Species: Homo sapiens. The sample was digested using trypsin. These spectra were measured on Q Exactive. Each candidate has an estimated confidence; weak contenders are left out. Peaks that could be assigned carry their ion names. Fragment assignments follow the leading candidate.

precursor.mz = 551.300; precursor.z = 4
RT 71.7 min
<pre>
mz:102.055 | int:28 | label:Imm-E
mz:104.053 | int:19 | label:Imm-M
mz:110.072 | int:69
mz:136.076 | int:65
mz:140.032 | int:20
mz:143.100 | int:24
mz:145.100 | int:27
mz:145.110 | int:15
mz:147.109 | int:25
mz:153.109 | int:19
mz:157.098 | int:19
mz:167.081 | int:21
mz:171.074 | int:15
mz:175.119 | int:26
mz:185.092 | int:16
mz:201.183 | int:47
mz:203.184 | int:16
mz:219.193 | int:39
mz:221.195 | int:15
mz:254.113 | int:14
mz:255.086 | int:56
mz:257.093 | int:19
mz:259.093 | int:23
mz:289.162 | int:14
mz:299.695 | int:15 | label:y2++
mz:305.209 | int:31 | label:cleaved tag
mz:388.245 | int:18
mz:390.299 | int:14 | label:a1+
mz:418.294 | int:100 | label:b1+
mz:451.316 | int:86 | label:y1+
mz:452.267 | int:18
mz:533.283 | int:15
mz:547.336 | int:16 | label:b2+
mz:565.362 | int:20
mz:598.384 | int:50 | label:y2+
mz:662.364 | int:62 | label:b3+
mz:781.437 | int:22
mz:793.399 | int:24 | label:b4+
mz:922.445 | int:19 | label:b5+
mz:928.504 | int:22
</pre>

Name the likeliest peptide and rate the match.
{"(+304.21)-LEDMEQALSPSVFK(+304.21)": "99%"}